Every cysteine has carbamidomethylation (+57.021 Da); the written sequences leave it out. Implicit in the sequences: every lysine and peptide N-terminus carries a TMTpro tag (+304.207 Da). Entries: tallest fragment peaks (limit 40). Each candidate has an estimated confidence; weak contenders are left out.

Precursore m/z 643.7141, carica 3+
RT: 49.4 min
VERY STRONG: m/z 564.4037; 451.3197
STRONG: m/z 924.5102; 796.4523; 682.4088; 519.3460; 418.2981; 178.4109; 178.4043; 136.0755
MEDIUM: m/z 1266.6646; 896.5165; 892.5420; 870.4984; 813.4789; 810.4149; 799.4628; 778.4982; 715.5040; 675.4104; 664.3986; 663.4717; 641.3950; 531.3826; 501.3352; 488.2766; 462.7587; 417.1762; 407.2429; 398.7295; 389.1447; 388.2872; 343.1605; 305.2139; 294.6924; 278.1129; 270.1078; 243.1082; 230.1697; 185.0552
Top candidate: LTYNQINDVIK (near certain)
Mods: only the fixed ones; Elemental formula: C75[13C]14H147N17[15N]4O25; Monoisotopic mass: 1928.1228 Da; Matched intensity: 67%; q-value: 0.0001; Residues the ladder does not order: none
Peak assignments:
451.32  y1
564.40  y2
924.51  b5
519.35  b2
682.41  b3
418.30  b1
796.45  b4
136.08  Imm-Y
892.54  y5
663.47  y3
278.11  int(YN)
501.34  b2-18
778.50  y4
305.21  cleaved tag
896.52  a5
664.40  b3-18
1266.66  b8
343.16  int(IND)
243.11  int(NQ)

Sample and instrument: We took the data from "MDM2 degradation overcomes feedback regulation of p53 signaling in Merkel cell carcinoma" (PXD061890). The sample comes from Homo sapiens. Digested with trypsin. Spectra from Orbitrap Fusion Lumos, fragmentation method HCD.